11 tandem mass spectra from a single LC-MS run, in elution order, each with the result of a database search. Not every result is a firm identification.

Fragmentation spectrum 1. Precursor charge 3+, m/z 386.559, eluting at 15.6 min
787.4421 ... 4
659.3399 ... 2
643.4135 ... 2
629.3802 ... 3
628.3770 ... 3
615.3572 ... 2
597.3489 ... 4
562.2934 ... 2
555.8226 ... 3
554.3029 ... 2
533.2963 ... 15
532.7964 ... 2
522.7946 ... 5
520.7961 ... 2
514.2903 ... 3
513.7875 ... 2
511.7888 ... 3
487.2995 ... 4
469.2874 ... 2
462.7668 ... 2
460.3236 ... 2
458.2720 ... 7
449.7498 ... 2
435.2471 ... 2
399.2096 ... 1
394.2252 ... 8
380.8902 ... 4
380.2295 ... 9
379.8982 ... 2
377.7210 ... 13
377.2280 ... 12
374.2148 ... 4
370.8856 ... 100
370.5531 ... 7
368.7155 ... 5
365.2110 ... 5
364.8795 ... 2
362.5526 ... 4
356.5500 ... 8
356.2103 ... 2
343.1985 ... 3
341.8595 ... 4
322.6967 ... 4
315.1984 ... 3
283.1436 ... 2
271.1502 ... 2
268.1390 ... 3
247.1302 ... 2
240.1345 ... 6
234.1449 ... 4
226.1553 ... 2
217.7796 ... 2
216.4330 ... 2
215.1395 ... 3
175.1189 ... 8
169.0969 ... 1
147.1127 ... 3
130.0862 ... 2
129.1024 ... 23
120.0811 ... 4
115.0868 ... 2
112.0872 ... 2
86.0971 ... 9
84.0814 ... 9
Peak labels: 84.08 is imm(K-17); 86.10 is imm(L/I); 112.09 is imm(R-17); 129.10 is y1-18; 130.09 is y1-17; 147.11 is y1; 215.14 is a2; 234.14 is y2; 394.23 is y7(2+); 458.27 is y8(2+); 462.77 is b8(2+); 513.79 is y9-18(2+); 514.29 is y9-18(2+) isotope; 522.79 is y9(2+); 562.29 is y5; 787.44 is y7
Candidates:
#1 LEKPKGRDSK | 0.99
Formula: C49H88N16O16 | Protein match: Nucleolin (Ncl, P09405) | Taxon: Mus musculus | Precursor neutral mass: 1156.655 Da | Residues the ladder does not order: P4-K5, G6-D8

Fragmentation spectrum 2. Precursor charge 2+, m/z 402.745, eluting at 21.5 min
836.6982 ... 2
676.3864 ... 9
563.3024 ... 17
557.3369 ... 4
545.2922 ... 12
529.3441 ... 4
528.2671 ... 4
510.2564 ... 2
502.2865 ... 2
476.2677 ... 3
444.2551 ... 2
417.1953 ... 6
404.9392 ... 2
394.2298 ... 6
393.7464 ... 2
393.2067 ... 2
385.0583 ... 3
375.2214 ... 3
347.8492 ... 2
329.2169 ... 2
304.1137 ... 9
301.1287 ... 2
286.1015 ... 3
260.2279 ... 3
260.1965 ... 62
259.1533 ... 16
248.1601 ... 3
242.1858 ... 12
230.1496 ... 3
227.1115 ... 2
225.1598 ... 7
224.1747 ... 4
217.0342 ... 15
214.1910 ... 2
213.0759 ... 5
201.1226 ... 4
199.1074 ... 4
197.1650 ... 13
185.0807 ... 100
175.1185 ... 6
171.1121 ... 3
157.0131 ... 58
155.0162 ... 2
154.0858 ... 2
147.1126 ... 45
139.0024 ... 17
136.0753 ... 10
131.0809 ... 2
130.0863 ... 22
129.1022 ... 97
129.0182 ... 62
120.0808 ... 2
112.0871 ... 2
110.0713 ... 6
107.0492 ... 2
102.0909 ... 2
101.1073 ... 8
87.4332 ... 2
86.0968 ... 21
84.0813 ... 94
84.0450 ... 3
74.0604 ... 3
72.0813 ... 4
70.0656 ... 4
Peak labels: 74.06 is imm(T); 84.08 is imm(K-17); 86.10 is imm(L/I); 101.11 is a1; 129.10 is y1-18; 130.09 is y1-17; 147.11 is y1; 214.19 is a2; 224.17 is b2-18; 225.16 is b2-17; 242.19 is b2; 260.20 is y2; 286.10 is int STD-18; 304.11 is int STD; 329.22 is b3; 375.22 is y3; 394.23 is prec-17(2+); 417.20 is int LSTD; 476.27 is y4; 528.27 is b5-17; 545.29 is b5; 563.30 is y5; 676.39 is y6
Candidates:
#1 KLSTDLK | 0.99
Formula: C35H65N9O12 | Protein match: Arf-GAP with GTPase, ANK repeat and PH domain-containing protein 3 (Agap3, Q8VHH5) | Taxon: Mus musculus | Precursor neutral mass: 803.475 Da | Residues the ladder does not order: none

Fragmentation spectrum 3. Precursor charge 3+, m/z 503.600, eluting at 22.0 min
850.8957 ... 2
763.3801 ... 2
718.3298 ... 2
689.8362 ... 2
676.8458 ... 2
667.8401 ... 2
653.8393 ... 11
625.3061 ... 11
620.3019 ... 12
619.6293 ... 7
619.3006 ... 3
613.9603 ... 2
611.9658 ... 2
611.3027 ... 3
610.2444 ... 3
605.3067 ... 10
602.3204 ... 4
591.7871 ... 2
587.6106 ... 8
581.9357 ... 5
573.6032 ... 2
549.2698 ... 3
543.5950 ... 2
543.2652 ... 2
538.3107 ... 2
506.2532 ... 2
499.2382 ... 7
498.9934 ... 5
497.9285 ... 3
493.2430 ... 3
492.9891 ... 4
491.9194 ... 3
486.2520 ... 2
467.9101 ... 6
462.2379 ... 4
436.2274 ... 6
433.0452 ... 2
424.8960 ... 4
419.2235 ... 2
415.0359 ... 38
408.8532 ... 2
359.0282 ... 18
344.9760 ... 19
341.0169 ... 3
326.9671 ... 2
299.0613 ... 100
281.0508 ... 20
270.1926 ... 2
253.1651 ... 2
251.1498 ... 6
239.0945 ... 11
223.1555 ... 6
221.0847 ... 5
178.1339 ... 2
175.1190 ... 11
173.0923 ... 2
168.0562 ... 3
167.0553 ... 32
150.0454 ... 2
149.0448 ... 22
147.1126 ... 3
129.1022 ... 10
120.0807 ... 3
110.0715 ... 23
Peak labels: 175.12 is y1; 253.17 is b2-17; 270.19 is b2; 497.93 is prec-17(3+); 538.31 is b6; 543.27 is y12(2+); 591.79 is y13(2+); 602.32 is b14(2+); 611.30 is y14-18(2+); 620.30 is y14(2+); 667.84 is b15(2+); 689.84 is y15-17(2+); 718.33 is y8
Candidates:
#1 LRGPGGPRGGPSGGMR | 0.90
Formula: C61H105N25O18S | Protein match: Ras GTPase-activating protein-binding protein 1 (G3bp1, P97855) | Taxon: Mus musculus | Precursor neutral mass: 1507.778 Da | Residues the ladder does not order: L1-R2, P7-R8, G9-G14

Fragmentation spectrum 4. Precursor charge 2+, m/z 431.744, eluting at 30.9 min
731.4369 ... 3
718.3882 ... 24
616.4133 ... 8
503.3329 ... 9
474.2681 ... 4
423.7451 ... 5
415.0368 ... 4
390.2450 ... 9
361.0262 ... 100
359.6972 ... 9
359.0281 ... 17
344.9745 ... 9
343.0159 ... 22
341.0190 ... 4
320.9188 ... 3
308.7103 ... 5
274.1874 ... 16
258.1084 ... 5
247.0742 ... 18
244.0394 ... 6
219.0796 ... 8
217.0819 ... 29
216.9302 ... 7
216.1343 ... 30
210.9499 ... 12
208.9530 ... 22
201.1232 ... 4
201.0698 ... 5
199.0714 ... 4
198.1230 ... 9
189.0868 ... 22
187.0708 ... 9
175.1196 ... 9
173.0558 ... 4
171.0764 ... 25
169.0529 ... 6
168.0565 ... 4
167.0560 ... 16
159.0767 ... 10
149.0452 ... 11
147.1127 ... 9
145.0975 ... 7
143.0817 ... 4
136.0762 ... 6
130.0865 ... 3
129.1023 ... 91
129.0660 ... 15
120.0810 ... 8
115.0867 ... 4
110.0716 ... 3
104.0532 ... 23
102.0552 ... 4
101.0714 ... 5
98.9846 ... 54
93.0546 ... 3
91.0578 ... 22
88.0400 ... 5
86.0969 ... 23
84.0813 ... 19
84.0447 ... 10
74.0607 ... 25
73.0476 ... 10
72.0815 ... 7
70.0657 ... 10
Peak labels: 84.08 is imm(K-17); 86.10 is imm(L/I); 88.04 is imm(D); 104.05 is imm(M); 129.10 is y1-18; 130.09 is y1-17; 147.11 is y1; 219.08 is a2; 247.07 is b2; 308.71 is y5(2+); 390.25 is y3; 503.33 is y4; 616.41 is y5; 731.44 is y6
Candidates:
#1 MDLLSRK | 0.90
Formula: C36H67N11O11S | Protein match: MCG1035416 (mCG_1035416, A0ABJ3HKR0) | Taxon: Mus musculus | Precursor neutral mass: 861.473 Da | Residues the ladder does not order: S5-R6

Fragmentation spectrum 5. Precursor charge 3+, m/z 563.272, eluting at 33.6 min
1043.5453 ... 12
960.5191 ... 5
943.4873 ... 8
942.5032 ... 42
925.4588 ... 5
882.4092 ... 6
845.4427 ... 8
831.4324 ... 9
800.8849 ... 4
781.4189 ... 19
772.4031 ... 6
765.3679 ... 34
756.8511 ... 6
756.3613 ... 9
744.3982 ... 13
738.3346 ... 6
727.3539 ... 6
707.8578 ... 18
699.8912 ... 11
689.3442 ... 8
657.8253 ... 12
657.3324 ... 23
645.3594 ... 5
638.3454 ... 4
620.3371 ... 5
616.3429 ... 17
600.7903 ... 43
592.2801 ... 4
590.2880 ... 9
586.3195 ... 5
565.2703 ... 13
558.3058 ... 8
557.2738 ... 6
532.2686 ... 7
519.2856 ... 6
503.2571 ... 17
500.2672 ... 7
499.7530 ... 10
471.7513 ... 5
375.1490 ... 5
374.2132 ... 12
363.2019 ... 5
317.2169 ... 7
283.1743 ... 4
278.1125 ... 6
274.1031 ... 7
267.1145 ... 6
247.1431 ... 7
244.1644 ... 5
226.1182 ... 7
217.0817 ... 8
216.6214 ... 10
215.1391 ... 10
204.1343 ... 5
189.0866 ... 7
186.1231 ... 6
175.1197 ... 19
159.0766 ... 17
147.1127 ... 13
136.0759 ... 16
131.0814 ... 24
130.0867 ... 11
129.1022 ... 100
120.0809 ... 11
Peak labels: 131.08 is a2; 159.08 is b2; 175.12 is y1; 274.10 is b3; 375.15 is b4; 499.75 is y8(2+); 557.27 is prec-18(3+); 565.27 is y9(2+); 592.28 is y10-17(2+); 600.79 is y10(2+); 657.33 is y11(2+); 707.86 is y12(2+); 756.36 is y13-18(2+); 756.85 is y13-17(2+); 765.37 is y13(2+); 800.88 is y14(2+)
Candidates:
#1 SADTLAMGMHVRNER | 0.99
Formula: C67H114N24O23S2 | Protein match: Proline-rich coiled-coil 2B (Prrc2b, F8WHT3) | Taxon: Mus musculus | Precursor neutral mass: 1686.794 Da | Residues the ladder does not order: G8-E14
Probable second peptide in the scan: KYGGLKTPTQLEGAAR, 3+, precursor 563.98. Ions: 374.21 is y4; 503.26 is y5; 616.34 is y6; 744.40 is y7; 845.44 is y8; 942.50 is y9; 1043.55 is y10

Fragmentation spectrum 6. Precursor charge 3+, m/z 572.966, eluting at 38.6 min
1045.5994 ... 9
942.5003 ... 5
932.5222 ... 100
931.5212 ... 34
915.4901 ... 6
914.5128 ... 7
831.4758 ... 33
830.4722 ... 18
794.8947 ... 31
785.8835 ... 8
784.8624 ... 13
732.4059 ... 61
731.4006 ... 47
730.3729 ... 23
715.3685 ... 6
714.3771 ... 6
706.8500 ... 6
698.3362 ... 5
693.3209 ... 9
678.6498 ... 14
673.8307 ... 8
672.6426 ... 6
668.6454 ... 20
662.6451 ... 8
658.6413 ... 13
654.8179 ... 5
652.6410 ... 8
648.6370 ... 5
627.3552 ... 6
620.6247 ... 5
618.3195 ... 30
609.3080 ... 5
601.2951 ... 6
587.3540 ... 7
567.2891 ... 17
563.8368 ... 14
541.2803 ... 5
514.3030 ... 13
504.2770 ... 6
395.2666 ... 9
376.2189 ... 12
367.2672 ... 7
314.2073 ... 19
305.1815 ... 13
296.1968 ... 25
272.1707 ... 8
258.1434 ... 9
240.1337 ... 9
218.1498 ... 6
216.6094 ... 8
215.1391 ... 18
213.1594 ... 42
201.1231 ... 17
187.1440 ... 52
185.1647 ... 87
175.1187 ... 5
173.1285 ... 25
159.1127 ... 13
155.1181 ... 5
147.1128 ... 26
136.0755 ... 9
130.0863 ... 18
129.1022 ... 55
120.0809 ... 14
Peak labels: 129.10 is y1-18; 130.09 is y1-17; 136.08 is imm(Y); 147.11 is y1; 201.12 is y2-17; 218.15 is y2; 240.13 is b2-18; 258.14 is b2; 305.18 is y3; 567.29 is prec-17(3+); 609.31 is y10(2+); 673.83 is y11(2+); 698.34 is b11-17(2+); 706.85 is b11(2+); 730.37 is y12(2+); 785.88 is b13(2+); 794.89 is y13(2+)
Candidates:
#1 KELETLRTYYDSAK | 0.99
Formula: C76H121N19O26 | Protein match: Uveal autoantigen with coiled-coil domains and ankyrin repeats (Uaca, Q8CGB3) | Taxon: Mus musculus | Precursor neutral mass: 1715.876 Da | Residues the ladder does not order: T5-D11
Probable second peptide in the scan: VLTVINQTQK, 2+, precursor 572.34. Ions: 213.16 is b2; 314.21 is b3; 376.22 is y3; 504.28 is y4; 618.32 is y5; 731.40 is y6; 830.47 is y7; 931.52 is y8

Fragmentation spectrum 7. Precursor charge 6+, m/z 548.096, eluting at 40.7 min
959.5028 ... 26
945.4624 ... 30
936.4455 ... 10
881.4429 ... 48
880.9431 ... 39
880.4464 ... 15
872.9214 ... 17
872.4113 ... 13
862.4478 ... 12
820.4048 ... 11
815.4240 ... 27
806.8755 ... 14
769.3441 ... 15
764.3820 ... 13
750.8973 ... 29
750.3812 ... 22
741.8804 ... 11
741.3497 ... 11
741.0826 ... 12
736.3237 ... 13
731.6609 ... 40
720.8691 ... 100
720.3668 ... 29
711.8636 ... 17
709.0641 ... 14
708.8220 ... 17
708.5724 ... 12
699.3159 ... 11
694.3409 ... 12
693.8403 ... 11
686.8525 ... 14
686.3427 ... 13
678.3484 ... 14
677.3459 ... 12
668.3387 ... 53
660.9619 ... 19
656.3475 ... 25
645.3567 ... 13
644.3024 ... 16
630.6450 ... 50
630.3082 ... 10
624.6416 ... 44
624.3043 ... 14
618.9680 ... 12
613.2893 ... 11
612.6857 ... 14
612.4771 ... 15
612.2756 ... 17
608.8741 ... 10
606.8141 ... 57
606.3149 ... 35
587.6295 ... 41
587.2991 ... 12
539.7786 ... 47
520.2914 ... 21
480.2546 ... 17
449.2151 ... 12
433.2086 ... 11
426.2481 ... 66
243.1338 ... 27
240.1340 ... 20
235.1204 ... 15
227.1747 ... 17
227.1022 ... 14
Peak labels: 227.17 is b2; 426.25 is y4; 612.28 is y13-18(2+); 660.96 is y20(3+); 677.35 is y7; 686.85 is b12-18(2+); 699.32 is y21(3+); 731.66 is y22(3+); 764.38 is y8; 806.88 is y16(2+)
Candidates:
#1 ILPESFFKEPDSGSHSRQSSTDSSGGHPGPR | 0.90
Formula: C139H211N43O50 | Protein match: WW domain-containing transcription regulator protein 1 (Wwtr1, Q9EPK5) | Taxon: Mus musculus | Precursor neutral mass: 3282.532 Da | Residues the ladder does not order: P3-E9, S12-H15, S16-S23, G25-H27, P28-R31

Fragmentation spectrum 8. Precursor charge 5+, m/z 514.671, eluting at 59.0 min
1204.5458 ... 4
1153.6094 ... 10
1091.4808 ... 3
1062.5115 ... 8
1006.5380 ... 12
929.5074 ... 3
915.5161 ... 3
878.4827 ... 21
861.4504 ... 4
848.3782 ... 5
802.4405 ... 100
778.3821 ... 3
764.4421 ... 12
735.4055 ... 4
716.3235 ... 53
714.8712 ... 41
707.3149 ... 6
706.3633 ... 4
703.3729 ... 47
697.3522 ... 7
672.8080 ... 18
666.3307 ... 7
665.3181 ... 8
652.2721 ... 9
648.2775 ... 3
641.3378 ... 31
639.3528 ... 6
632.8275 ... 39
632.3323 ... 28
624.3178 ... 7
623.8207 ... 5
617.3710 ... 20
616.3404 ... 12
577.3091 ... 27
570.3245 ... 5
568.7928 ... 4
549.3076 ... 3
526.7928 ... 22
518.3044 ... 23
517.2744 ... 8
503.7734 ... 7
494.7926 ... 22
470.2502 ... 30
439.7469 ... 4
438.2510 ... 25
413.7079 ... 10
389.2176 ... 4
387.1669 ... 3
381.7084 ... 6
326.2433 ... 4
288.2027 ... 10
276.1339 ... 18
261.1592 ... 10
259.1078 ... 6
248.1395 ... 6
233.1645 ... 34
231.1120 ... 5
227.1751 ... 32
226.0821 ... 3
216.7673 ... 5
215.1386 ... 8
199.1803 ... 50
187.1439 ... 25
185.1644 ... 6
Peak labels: 187.14 is a2; 215.14 is b2; 381.71 is y7-64(2+); 413.71 is y7(2+); 438.25 is y8-64(2+); 470.25 is y8(2+); 494.79 is y9-64(2+); 526.79 is y9(2+); 1062.51 is b10
Candidates:
#1 TIIDKSSEMGIENVILGM[Oxidation]PHRGR | 0.60
Precursor neutral mass: 2568.319 Da
Probable second peptide in the scan: IFQFQNFVNTRK, 3+, precursor 514.61. Ions: 261.16 is b2; 389.22 is b3; 518.30 is y4; 617.37 is y5; 764.44 is y6; 778.38 is b6; 878.48 is y7; 1006.54 is y8; 1153.61 is y9

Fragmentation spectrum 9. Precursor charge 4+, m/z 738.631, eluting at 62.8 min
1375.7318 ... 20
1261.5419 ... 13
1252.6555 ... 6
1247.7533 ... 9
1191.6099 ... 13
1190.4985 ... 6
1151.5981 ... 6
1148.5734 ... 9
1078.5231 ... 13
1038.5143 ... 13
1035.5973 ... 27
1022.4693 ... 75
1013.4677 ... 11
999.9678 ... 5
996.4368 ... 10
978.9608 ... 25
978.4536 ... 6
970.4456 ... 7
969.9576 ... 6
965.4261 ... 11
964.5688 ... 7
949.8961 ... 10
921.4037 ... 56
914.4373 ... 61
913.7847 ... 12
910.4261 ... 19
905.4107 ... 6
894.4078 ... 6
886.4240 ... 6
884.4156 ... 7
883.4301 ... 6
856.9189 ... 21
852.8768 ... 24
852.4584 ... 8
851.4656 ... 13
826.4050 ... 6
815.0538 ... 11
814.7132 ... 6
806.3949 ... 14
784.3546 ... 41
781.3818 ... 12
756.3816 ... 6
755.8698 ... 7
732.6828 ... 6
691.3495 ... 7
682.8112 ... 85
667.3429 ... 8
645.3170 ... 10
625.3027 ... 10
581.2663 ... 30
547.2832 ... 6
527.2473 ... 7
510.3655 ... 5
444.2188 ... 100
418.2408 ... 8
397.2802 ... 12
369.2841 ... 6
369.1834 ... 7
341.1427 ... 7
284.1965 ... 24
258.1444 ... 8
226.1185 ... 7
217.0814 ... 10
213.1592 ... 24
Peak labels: 213.16 is b2; 226.12 is int PGA; 284.20 is b3; 341.14 is int DPGA; 369.28 is a4; 397.28 is b4; 444.22 is y4; 510.37 is b5; 581.27 is int PRDPD; 682.81 is y13(2+); 784.35 is y8; 814.71 is y24(3+); 815.05 is y24(3+) isotope; 852.88 is y17(2+); 913.78 is y27(3+); 996.44 is y10; 1247.75 is b12
Candidates:
#1 LVALLLARQPGDPGADPRDPDPGADPGDR | 0.90
Formula: C126H203N39O43 | Protein match: A-kinase anchoring protein 17A (Akap17a, A0AAA9WW07) | Taxon: Mus musculus | Precursor neutral mass: 2950.495 Da | Residues the ladder does not order: L1-V2, L6-D12, P13-D16, P17-D19, P20-D21, P22-D25, P26-R29
Probable second peptide in the scan: GLSEDTTEETLKESFEGSVR, 3+, precursor 738.69. Ions: 258.14 is b3; 418.24 is y4; 547.28 is y5; 781.38 is y7; 910.43 is y8; 1038.51 is y9; 1151.60 is y10; 1252.66 is y11

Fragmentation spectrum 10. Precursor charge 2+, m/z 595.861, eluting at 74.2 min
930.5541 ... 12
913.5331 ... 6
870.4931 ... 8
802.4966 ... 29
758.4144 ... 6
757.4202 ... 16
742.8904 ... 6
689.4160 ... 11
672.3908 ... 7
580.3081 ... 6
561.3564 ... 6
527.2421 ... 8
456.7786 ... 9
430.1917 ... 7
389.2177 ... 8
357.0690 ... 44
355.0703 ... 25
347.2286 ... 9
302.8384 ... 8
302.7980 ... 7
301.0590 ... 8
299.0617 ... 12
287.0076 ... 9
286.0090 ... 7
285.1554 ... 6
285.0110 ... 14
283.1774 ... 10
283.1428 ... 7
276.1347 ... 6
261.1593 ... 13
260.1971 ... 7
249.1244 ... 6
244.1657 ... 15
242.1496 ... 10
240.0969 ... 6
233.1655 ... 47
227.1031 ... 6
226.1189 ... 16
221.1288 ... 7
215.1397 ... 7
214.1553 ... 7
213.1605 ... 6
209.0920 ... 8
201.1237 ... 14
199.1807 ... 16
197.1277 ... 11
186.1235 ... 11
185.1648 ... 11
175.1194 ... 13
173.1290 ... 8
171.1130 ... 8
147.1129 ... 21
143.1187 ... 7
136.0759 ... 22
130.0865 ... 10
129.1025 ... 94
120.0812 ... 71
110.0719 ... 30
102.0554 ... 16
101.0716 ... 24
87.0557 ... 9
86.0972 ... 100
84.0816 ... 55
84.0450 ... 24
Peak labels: 84.05 is imm(Q-17); 84.08 is imm(K-17); 86.10 is imm(L/I); 101.07 is imm(Q); 120.08 is imm(F); 129.10 is y1-18; 130.09 is y1-17; 147.11 is y1; 233.17 is a2; 260.20 is y2; 261.16 is b2; 347.23 is y3; 389.22 is b3; 456.78 is y8-18(2+); 561.36 is y5; 672.39 is y6-17; 689.42 is y6; 802.50 is y7; 913.53 is y8-17; 930.55 is y8
Candidates:
#1 LFQLQTLSLK | 0.99
Formula: C56H95N13O15 | Protein match: CCR4-NOT transcription complex subunit 6 (Cnot6, Q8K3P5) | Taxon: Mus musculus | Precursor neutral mass: 1189.707 Da | Residues the ladder does not order: L1-F2, T6-L7

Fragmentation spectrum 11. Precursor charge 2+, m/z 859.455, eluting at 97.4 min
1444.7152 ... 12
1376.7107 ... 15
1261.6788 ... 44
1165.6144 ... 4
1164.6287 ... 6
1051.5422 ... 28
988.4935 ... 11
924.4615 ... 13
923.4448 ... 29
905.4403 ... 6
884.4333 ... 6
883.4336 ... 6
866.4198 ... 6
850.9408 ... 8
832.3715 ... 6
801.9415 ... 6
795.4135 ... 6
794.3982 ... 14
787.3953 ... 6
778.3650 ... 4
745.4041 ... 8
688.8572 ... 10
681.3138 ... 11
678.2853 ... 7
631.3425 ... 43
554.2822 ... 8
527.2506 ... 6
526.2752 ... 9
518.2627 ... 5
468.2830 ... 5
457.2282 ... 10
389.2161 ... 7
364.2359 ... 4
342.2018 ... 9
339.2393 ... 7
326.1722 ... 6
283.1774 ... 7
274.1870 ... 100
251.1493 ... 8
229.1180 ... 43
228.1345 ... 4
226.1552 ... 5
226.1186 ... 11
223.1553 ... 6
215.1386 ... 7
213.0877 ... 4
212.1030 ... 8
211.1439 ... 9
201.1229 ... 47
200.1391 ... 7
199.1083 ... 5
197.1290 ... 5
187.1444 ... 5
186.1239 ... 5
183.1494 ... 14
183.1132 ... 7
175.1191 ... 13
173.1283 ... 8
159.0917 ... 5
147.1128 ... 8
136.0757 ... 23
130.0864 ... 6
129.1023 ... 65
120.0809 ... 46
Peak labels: 136.08 is imm(Y); 175.12 is y1; 183.15 is int PI-28; 201.12 is a2; 211.14 is int PI; 213.09 is int DP; 229.12 is b2; 274.19 is y2; 326.17 is int LDP; 339.24 is int PIK; 342.20 is b3; 389.22 is y3; 457.23 is b4; 468.28 is int PIKE; 518.26 is y4; 526.28 is y8(2+); 554.28 is b5; 631.34 is y10(2+); 681.31 is y5; 688.86 is y11(2+); 745.40 is y12(2+); 794.40 is y6; 801.94 is y13(2+); 850.94 is prec-17(2+); 905.44 is y7-18; 923.44 is y7; 1051.54 is y8; 1164.63 is y9; 1261.68 is y10; 1376.71 is y11; 1444.72 is b12
Candidates:
#1 DLLDPIKELYEDVR | 0.99
Formula: C77H124N18O26 | Protein match: E3 ubiquitin-protein ligase MYCBP2 (Mycbp2, Q7TPH6) | Taxon: Mus musculus | Precursor neutral mass: 1716.895 Da | Residues the ladder does not order: none

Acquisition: The sample was prepared from Mus musculus. NP40 lysis; anti-ARAF immunoprecipitation with protein-A magnetic beads; on-bead trypsin/LysC digestion; C18 StageTip desalting; nanoLC on a 50 cm C18 column; Q Exactive HF-X, data-dependent top-20 HCD, label-free. Sample details: strain: NRAS-mutated mouse melanoma cells; material: cultured melanoma cells; medium: HAM F-12 with 10% fetal bovine serum; extract: anti-ARAF immunoprecipitation, on-bead tryptic digest. Cleavage enzyme: trypsin. Instrument used: Q Exactive HF-X. Fragmentation used: HCD.